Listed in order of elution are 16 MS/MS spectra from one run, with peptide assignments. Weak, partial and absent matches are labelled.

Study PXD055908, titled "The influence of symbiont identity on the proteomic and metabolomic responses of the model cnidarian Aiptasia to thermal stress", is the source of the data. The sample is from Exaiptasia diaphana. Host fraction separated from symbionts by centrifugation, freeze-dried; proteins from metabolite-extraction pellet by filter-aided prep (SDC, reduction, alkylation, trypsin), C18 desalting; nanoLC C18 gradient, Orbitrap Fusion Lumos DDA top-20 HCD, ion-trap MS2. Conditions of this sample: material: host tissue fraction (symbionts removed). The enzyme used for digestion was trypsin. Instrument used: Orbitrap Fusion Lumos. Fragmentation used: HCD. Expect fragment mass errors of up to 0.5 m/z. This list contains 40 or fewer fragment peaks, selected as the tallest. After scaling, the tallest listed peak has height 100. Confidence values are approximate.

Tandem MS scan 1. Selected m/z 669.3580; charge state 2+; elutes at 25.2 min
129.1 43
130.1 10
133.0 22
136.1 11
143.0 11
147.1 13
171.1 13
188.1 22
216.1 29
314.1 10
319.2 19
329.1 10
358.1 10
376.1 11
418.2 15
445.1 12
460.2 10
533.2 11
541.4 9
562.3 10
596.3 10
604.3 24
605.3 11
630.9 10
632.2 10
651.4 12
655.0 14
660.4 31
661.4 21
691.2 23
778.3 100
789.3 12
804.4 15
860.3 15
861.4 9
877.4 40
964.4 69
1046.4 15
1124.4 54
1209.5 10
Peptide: KYE(+57.02)ASLINSQK
Reliability: tentative
Peak assignments:
mz,ion
147.1,y1
789.3,y7
860.3,y8
1046.4,y9
1209.5,y10
129.1,y1-H2O
460.2,b3-H2O
596.3,b10++ or y10-H2O++
660.4,parent-H2O++
136.1,imm(Y)
861.4,y8 M+1

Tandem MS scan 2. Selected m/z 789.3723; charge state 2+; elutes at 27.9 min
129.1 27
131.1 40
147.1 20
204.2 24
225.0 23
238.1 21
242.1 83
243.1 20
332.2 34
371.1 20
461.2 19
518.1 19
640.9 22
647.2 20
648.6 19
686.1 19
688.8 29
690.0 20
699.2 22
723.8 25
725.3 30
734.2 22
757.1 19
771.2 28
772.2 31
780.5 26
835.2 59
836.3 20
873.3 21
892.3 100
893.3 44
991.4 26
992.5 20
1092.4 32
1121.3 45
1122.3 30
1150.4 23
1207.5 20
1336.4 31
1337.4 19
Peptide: LQEDTVGTSE(+57.02)EGAGK
Reliability: tentative
Alternatives: LQEDTVGTSEE(+57.02)GAGK (speculative)
Peak assignments (top candidate):
mz,ion
147.1,y1
204.2,y2
332.2,y4
461.2,y5
647.2,y6
734.2,y7
835.2,y8
892.3,y9
991.4,y10
1092.4,y11
1207.5,y12
1336.4,y13
242.1,b2
371.1,b3
686.1,b6
129.1,y1-H2O
723.8,y14-H2O++
225.0,b2-NH3
725.3,b7-H2O
780.5,parent-H2O++
836.3,y8 M+1
893.3,y9 M+1
992.5,y10 M+1
1337.4,y13 M+1

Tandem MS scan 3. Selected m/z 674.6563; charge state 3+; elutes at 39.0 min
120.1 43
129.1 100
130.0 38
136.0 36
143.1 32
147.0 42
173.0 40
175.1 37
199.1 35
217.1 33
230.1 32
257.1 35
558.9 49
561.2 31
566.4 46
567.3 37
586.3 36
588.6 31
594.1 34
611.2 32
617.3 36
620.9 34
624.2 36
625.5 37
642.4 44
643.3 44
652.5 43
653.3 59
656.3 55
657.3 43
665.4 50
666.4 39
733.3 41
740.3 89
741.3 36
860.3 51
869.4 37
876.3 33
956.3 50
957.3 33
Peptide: TAAKDVFTSGSSESSSGFQK picked at isotope +1
Reliability: firm
Elemental formula: C85H133N23O34
Peak assignments:
mz,ion
147.0,y1
653.3,y6
740.3,y7
869.4,y8
956.3,y9
594.1,y12++
173.0,b2
586.3,b6
733.3,b7
129.1,y1-H2O
257.1,y2-H2O
120.1,imm(F)
741.3,y7 M+1
957.3,y9 M+1

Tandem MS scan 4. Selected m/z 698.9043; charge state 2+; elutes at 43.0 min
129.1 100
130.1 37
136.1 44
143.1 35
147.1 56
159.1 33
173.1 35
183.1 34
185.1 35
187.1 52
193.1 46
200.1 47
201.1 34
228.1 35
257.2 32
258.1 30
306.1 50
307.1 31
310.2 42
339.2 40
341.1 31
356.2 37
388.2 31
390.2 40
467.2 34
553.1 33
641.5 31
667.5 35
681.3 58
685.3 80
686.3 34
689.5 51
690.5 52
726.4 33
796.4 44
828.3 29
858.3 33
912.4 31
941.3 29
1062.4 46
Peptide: QVQQVQPSIGIAK picked at isotope +1
Reliability: firm
Elemental formula: C61H106N18O19
Peak assignments:
mz,ion
147.1,y1
388.2,y4
685.3,y7
912.4,y9
228.1,b2
356.2,b3
129.1,y1-H2O
339.2,b3-NH3
467.2,b4-NH3
200.1,a2 or y2-H2O
689.5,parent-H2O++
686.3,y7 M+1

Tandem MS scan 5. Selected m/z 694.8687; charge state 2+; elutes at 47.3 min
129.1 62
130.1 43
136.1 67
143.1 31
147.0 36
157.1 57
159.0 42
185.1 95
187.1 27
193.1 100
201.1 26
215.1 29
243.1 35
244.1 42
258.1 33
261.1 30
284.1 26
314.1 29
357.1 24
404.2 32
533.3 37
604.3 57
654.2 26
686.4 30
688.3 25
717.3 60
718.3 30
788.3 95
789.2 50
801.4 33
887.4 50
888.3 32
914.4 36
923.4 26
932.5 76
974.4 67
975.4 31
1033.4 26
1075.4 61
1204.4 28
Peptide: LAETSVALAEAE(+57.02)K
Reliability: tentative
Alternatives: LAETSVALAE(+57.02)AEK (speculative)
Peak assignments (top candidate):
mz,ion
147.0,y1
404.2,y3
533.3,y4
604.3,y5
717.3,y6
788.3,y7
887.4,y8
974.4,y9
1075.4,y10
1204.4,y11
185.1,b2
314.1,b3
129.1,y1-H2O
654.2,b7-H2O
157.1,a2
718.3,y6 M+1
789.2,y7 M+1
888.3,y8 M+1
975.4,y9 M+1

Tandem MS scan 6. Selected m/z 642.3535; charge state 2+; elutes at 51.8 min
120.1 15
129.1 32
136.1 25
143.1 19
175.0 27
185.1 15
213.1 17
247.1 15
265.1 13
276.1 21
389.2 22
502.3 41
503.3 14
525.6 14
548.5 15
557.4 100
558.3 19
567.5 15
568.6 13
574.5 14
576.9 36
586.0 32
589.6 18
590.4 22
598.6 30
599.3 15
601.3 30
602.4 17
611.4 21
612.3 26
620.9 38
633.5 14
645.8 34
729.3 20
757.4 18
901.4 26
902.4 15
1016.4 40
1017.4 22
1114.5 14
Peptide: LGPDD(+57.02)QVLITR
Reliability: fair
Peak assignments:
mz,ion
175.0,y1
276.1,y2
389.2,y3
502.3,y4
601.3,y5
729.3,y6
901.4,y7
1016.4,y8
557.4,y9++
586.0,y10++
576.9,y10-H2O++
143.1,a2
633.5,parent-H2O++
503.3,y4 M+1
902.4,y7 M+1
1017.4,y8 M+1

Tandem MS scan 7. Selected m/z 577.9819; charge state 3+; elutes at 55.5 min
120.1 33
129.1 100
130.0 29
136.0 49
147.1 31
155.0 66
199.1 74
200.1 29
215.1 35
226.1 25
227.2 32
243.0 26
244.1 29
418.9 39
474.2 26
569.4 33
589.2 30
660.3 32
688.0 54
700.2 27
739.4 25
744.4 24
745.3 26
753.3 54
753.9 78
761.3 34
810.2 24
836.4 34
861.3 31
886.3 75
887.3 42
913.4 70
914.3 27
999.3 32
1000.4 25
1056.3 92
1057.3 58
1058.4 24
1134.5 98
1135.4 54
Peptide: ILAGDKPYITADE(+57.02)LR
Reliability: fair
Alternatives: ILAGDKPYITAD(+57.02)ELR (speculative)
Peak assignments (top candidate):
mz,ion
474.2,y3
589.2,y4
660.3,y5
761.3,y6
1134.5,y9
753.3,y13++
810.2,y14++
227.2,b2
199.1,a2
744.4,y13-H2O++ or y6-NH3
136.0,imm(Y)
1135.4,y9 M+1

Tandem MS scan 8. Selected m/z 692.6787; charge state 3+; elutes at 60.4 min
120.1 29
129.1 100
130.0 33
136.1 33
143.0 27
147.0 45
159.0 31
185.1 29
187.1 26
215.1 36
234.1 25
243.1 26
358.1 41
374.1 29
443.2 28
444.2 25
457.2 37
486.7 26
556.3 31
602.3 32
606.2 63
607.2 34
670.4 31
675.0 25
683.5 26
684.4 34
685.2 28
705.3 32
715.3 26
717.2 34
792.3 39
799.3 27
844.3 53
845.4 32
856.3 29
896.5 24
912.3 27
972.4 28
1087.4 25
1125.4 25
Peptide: IEDVVVINDDGNSVSGEVSK picked at isotope +1
Reliability: good
Elemental formula: C86H143N23O36
Peak assignments:
mz,ion
147.0,y1
234.1,y2
606.2,y6
705.3,y7
792.3,y8
243.1,b2
358.1,b3
457.2,b4
556.3,b5
129.1,y1-H2O
972.4,y19-H2O++
912.3,b18-H2O++
215.1,a2

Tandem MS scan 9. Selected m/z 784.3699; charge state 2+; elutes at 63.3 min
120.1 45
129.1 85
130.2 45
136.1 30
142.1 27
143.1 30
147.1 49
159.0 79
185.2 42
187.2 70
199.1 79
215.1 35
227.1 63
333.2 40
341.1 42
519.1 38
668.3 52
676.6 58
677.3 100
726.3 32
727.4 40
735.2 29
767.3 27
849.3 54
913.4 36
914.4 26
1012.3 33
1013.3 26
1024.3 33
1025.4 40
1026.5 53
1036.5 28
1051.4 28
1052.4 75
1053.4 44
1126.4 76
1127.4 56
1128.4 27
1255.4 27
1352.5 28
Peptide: ITPENYNSEWWK picked at isotope +1
Reliability: firm
Elemental formula: C73H99N17O22
Peak assignments:
mz,ion
147.1,y1
333.2,y2
519.1,y3
735.2,y5
849.3,y6
1012.3,y7
1126.4,y8
1255.4,y9
1352.5,y10
676.6,y10++
727.4,y11++
215.1,b2
129.1,y1-H2O
187.2,a2
136.1,imm(Y)
159.0,imm(W)
1013.3,y7 M+1
1127.4,y8 M+1

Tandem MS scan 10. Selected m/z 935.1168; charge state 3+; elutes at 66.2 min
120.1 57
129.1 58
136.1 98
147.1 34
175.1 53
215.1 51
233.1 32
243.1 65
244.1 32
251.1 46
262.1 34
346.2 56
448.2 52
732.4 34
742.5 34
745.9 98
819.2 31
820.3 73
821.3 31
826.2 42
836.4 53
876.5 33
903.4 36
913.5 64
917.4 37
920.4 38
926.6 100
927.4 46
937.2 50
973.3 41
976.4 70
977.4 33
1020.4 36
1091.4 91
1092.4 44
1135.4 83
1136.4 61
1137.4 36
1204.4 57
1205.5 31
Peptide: YSLFPNKEEGGNFAIDSNSGQVSVDK picked at isotope +1
Reliability: good
Elemental formula: C122H184N32O44
Peak assignments:
mz,ion
147.1,y1
262.1,y2
448.2,y4
732.4,y7
1020.4,y10
1135.4,y11
251.1,b2
742.5,b13++
129.1,y1-H2O
819.2,y8 or y16++
120.1,imm(F)
136.1,imm(Y)
1136.4,y11 M+1

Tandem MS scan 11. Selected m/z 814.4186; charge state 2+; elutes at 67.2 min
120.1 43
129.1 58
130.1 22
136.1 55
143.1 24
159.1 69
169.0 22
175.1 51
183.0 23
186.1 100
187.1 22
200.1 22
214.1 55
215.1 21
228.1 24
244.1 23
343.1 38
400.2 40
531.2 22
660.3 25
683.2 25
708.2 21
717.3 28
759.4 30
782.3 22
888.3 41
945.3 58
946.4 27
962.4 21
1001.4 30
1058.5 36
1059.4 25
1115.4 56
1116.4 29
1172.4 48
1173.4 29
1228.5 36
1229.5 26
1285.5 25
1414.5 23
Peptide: NVELNLE(+57.02)VENLER
Reliability: tentative
Alternatives: NVE(+57.02)LNLEVENLER (speculative)
Peak assignments (top candidate):
mz,ion
175.1,y1
531.2,y4
660.3,y5
759.4,y6
945.3,y7
1058.5,y8
1172.4,y9
1285.5,y10
1414.5,y11
708.2,y11++
214.1,b2
343.1,b3
683.2,b6
400.2,y3-NH3
186.1,a2
946.4,y7 M+1
1059.4,y8 M+1
1173.4,y9 M+1

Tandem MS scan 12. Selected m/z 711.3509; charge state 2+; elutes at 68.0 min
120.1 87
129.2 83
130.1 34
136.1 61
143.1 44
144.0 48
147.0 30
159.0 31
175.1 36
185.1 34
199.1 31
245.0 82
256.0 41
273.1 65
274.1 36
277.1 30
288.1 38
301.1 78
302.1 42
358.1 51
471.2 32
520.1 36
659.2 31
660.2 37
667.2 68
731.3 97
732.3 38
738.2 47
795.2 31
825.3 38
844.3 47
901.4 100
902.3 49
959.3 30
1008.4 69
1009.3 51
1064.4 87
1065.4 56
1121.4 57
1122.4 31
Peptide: DEIYGIAE(+57.02)ADLR
Reliability: tentative
Alternatives: DEIYGIAEAD(+57.02)LR (speculative)
Peak assignments (top candidate):
mz,ion
175.1,y1
288.1,y2
660.2,y5
731.3,y6
844.3,y7
901.4,y8
1064.4,y9
245.0,b2
358.1,b3
136.1,imm(Y)
732.3,y6 M+1
902.3,y8 M+1
1065.4,y9 M+1

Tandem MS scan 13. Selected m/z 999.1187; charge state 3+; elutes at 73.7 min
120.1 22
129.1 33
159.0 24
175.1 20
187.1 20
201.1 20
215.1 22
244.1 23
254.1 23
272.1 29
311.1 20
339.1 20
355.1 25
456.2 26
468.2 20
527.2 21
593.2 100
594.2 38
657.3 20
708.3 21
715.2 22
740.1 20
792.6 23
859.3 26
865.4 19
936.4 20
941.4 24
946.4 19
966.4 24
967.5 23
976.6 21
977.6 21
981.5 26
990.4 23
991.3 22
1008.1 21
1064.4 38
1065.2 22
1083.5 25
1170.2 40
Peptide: LGTITPDGADVFSYDEDDM(+15.99)VEDPHLAR picked at isotope +1
Reliability: good
Elemental formula: C128H192N32O49S
Peak assignments:
mz,ion
175.1,y1
593.2,y5
708.3,y6
936.4,y8
1083.5,y9
657.3,y11++
272.1,b3
941.4,b10
254.1,b3-H2O
468.2,b5-H2O
244.1,a3
120.1,imm(F)
594.2,y5 M+1

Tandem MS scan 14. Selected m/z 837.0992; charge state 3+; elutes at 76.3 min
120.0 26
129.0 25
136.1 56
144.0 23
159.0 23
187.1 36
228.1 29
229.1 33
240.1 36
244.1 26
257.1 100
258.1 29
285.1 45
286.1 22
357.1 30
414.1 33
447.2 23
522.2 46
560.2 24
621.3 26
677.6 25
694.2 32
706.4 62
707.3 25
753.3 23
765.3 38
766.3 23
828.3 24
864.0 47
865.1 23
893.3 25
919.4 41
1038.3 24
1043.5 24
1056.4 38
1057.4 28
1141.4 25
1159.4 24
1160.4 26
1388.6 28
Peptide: IIDGSNNQEGIVLVYQATAPSYR picked at isotope +1
Reliability: good
Elemental formula: C110H174N30O37
Peak assignments:
mz,ion
522.2,y4
694.2,y6
765.3,y7
893.3,y8
447.2,y8++
1056.4,y9
621.3,b12++
677.6,b13++
1038.3,y9-H2O
1141.4,b11 or y21++
136.1,imm(Y)
766.3,y7 M+1
1057.4,y9 M+1

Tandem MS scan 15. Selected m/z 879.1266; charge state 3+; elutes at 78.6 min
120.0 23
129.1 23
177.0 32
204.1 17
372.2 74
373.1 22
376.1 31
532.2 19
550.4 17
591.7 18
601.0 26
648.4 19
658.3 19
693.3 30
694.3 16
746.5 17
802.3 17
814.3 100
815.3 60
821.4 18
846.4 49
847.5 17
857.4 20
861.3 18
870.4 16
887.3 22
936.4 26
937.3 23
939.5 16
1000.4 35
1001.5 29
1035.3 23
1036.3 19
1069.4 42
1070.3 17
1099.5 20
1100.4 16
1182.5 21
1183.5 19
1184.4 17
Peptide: FRIDPNSGLVTLASQVDYNTAPAGK picked at isotope +1
Reliability: firm
Elemental formula: C116H184N32O38
Peak assignments:
mz,ion
204.1,y2
372.2,y4
658.3,y7
821.4,y8
936.4,y9
1035.3,y10
532.2,b4
887.3,b8
1000.4,b9
1099.5,b10
550.4,b10++
601.0,b11++
693.3,b13++
129.1,y1-H2O
870.4,b8-NH3
1182.5,b11-H2O
648.4,b12-H2O++
802.3,a7
120.0,imm(F)
373.1,y4 M+1
1036.3,y10 M+1
1100.4,b10 M+1
1183.5,b11-H2O M+1

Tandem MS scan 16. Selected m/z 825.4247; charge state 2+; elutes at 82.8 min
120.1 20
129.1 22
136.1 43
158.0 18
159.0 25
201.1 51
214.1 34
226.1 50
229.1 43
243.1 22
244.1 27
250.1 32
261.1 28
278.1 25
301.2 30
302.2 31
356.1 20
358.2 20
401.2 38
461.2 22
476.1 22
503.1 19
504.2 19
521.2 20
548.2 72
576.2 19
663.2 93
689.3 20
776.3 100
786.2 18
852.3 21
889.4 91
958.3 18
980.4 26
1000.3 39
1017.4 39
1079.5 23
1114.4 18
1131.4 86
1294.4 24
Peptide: none found